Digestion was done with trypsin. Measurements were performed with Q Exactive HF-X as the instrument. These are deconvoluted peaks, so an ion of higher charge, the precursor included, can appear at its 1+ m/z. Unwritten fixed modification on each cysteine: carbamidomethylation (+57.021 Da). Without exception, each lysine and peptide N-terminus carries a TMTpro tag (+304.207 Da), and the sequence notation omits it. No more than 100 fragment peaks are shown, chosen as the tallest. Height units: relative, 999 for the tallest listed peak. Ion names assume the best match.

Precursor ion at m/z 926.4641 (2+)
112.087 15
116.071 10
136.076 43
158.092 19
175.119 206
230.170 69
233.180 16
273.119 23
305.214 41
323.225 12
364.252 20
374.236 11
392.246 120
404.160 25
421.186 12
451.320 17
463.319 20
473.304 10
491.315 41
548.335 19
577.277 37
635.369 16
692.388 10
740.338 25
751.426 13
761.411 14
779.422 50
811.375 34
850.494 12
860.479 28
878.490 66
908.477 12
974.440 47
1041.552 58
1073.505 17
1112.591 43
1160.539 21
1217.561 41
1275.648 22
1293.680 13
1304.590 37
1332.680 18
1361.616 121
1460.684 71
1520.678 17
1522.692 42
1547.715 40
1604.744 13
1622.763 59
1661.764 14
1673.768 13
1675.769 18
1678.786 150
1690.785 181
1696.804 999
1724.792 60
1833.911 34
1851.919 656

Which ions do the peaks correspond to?
1851.919 precursor; 175.119 y1; 1361.616 y13; 392.246 b1; 1460.684 y14; 878.490 b7; 1041.552 b8; 779.422 b6; 974.440 y8; 136.076 Imm-Y; 1112.591 b9; 491.315 b2; 1217.561 y11; 305.214 cleaved tag; 577.277 y5; 1304.590 y12; 811.375 y7; 860.479 b7-H2O; 404.160 y3-NH3; 740.338 y6; 273.119 y2-NH3; 1275.648 b10; 1160.539 y10; 364.252 a1; 463.319 a2; 548.335 b3; 158.092 y1-NH3; 1332.680 b11; 1073.505 y9; 635.369 b4; 112.087 Imm-R-NH3; 761.411 b6-H2O; 751.426 a6; 421.186 y3; 850.494 a7; 692.388 b5; 473.304 b2-H2O

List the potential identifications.
SVGSGSVYAYGVMDR, probability 99%

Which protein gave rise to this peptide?
Proteasome subunit beta (PSMB5, A0A9F2R807), residues 184 to 198.

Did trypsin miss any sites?
Missed sites: 0.